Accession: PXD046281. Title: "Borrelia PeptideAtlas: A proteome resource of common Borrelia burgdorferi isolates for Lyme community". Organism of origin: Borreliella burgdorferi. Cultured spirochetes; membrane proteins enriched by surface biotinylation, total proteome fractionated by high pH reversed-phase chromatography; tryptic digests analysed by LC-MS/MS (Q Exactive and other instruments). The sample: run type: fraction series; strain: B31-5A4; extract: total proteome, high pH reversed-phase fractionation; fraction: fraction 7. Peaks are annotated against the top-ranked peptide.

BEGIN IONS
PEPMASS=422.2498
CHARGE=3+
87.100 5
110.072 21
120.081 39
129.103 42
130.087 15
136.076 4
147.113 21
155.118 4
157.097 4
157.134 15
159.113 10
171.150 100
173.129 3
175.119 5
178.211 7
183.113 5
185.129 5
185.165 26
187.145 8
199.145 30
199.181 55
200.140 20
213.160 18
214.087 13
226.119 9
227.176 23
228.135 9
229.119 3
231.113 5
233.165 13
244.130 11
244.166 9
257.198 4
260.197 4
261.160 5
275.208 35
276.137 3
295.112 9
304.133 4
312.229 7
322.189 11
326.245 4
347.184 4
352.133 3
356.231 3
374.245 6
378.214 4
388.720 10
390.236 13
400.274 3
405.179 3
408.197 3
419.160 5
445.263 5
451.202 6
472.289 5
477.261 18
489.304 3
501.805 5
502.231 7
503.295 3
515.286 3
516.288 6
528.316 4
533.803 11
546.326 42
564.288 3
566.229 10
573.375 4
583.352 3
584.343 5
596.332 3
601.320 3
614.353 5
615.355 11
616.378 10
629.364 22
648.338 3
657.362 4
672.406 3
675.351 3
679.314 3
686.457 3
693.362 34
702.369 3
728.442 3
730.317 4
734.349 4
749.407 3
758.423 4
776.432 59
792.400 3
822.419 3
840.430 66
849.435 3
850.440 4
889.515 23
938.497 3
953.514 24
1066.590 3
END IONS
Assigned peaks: 147.113 y1, 275.208 y2, 390.236 y3, 489.304 y4, 546.326 y5, 693.362 y6, 347.184 y6(2+), 840.430 y7, 953.514 y8, 477.261 y8(2+), 1066.590 y9, 533.803 y9(2+), 199.145 b2, 312.229 b3, 129.103 y1-18, 130.087 y1-17, 257.198 y2-18, 528.316 y5-18, 629.364 y6-64, 675.351 y6-18, 776.432 y7-64, 822.419 y7-18, 889.515 y8-64, 445.263 y8-64(2+), 501.805 y9-64(2+), 758.423 b7-18, 171.150 a2, 157.097 int(GV), 185.165 int(VL-28), 199.181 int(LL-28), 213.160 int(VL), 227.176 int(LL), 233.165 int(LF-28), 244.130 int(DK), 261.160 int(LF), 295.112 int(FM(+15.99)), 304.133 int(M(+15.99)GV), 326.245 int(VLL), 352.133 int(FM(+15.99)G), 374.245 int(LLF), 408.197 int(LFM(+15.99)), 419.160 int(M(+15.99)GVD), 451.202 int(FM(+15.99)GV), 120.081 imm(F)
Matches:
1. VVLLFM(+15.99)GVDKK | high
Modifications: oxidation on M6 | Theoretical neutral mass: 1263.7261 Da | Neutral mass: 1263.728 Da | Residues whose order the peaks leave open: none